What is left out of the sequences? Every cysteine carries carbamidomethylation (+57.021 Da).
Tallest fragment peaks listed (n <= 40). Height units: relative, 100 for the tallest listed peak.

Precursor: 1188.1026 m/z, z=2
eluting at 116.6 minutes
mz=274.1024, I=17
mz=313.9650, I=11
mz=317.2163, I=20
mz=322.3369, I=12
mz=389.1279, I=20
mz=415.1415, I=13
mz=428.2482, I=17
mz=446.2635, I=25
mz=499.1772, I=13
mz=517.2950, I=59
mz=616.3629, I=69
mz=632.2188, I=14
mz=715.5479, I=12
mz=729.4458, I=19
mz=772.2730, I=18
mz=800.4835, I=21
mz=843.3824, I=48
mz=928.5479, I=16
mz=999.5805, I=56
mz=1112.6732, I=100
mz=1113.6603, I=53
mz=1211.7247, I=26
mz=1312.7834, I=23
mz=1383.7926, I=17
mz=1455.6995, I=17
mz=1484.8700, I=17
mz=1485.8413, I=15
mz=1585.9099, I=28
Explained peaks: 274.1024 (b(3)+), 317.2163 (y(3)+), 389.1279 (b(4)+), 499.1772 (b(6)-H2O+), 632.2188 (b(7)+), 772.2730 (b(9)-H2O+), 800.4835 (y(8)+), 928.5479 (y(9)+), 999.5805 (y(10)+), 1112.6732 (y(11)+), 1211.7247 (y(12)+), 1312.7834 (y(13)+), 1484.8700 (y(15)+), 1585.9099 (y(16)+)
Best match: TGDDAGDGTTTATVLAQS(+27.99)IVGVGLK
Certainty: more likely than not
Measured neutral mass: 2374.191 Da

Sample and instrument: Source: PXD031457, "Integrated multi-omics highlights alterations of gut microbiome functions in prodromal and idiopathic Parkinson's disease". Cleaved with trypsin. For these measurements the instrument was Q Exactive HF.